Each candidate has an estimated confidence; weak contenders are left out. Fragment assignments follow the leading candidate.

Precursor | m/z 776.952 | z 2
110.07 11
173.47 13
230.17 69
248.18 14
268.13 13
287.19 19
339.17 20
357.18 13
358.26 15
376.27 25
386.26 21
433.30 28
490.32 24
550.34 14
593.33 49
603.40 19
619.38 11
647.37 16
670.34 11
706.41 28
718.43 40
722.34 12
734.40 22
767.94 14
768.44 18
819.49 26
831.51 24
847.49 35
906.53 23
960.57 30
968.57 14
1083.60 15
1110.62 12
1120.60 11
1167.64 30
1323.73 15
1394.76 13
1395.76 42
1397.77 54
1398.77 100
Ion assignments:
whole tag	230.17
b1	287.19
a2	358.26
y1	376.27
b2	386.26
y2	433.30
y3	593.33
a5	619.38
b5	647.37
y4	706.41
b6	734.40
precursor-H2O++	767.94
precursor-NH3++	768.44
y5	819.49
b7	847.49
y6	906.53
b8	960.57
y8	1110.62
b9	1120.60
y9	1167.64
Best hit: [TMT6plex]-GVGGFSLIC[Carbamidomethyl]GK[TMT6plex]
How sure: 0.99
Other possibilities: none
Mods: a TMT 6/10/11-plex tag on the N-terminus, carbamidomethylation on C9 and a TMT 6/10/11-plex tag on K11; Calculated mass: 1551.8849 Da; Cleavages seen: 9 of 10; From protein: DUF833 domain-containing protein (CTHT_0044750, G0S968); Position in protein: 140-150; Protein's organism: Chaetomium thermophilum; Stretches of unproven order: G4-F5

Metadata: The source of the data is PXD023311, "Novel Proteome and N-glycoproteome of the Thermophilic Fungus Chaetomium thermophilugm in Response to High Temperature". Taxonomy: Thermochaetoides thermophila. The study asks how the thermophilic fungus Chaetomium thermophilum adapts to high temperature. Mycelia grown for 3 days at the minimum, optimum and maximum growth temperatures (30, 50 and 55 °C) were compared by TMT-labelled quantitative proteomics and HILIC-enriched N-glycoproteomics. The sample: strain: CGMCC 3.17990; material: mycelium; medium: CCM medium; time: 3 days growth; temperature: 30, 50 and 55 °C mixed in one TMT set; fraction: 11. Cleavage enzyme: trypsin. Spectra were acquired by HCD fragmentation; the instrument was Q Exactive Plus.